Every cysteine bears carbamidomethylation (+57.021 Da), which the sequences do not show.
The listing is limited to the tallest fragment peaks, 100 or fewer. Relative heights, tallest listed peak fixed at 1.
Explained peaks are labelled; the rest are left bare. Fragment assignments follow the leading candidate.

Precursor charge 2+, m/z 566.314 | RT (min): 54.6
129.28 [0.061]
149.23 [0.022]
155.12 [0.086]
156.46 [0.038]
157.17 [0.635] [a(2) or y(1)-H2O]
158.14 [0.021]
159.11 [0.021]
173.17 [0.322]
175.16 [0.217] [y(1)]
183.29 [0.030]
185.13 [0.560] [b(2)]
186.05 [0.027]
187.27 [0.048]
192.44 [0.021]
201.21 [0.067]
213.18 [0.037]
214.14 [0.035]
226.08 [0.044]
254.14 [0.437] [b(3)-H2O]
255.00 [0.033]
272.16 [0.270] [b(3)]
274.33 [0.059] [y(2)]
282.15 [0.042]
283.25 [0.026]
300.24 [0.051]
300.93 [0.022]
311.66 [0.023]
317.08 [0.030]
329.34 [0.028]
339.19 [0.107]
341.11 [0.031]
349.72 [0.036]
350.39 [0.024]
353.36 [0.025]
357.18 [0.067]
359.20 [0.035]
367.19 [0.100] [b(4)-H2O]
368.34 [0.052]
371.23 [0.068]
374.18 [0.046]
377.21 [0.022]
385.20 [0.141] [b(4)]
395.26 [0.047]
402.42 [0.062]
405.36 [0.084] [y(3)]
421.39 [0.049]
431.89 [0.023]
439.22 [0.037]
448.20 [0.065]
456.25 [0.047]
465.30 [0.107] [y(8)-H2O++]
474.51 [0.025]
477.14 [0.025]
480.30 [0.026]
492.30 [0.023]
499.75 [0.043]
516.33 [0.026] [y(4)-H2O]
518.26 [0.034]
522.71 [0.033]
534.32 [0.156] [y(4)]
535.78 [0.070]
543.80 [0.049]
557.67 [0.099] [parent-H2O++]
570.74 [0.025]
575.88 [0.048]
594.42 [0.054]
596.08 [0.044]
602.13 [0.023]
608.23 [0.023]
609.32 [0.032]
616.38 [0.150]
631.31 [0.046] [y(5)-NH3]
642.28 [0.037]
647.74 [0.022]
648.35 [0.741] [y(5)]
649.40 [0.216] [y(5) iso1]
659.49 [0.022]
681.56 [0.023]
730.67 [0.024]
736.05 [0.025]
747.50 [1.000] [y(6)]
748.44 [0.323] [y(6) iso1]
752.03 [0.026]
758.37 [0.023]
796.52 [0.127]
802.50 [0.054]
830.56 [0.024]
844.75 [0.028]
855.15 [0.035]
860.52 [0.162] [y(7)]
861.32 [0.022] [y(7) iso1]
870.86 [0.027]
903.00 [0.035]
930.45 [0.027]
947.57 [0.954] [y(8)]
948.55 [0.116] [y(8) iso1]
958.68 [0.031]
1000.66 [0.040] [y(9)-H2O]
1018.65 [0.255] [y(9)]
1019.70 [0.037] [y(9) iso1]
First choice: IASIVNEMVR, almost certain
Mods: none | Calculated monoisotopic mass: 1130.6118 Da | Cleavages seen: 9 of 9 | Protein: Hopanoid biosynthesis associated radical SAM protein HpnJ (hpnJ, A0A1S1P5S0) | Residues: 439-448 | Protein's organism: Methylorubrum extorquens | Precursor neutral mass: 1130.613 Da | Order not shown by the fragments: none

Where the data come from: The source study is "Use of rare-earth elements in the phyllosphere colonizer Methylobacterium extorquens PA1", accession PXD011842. The sample analysed here came from Methylorubrum extorquens PA1. Conditions of this sample: strain: PA1; material: bacterial cells. The peptides come from proteins digested with trypsin. Which instrument and fragmentation? Orbitrap Fusion and HCD. The fragment scans are low resolution (about ±0.5 m/z).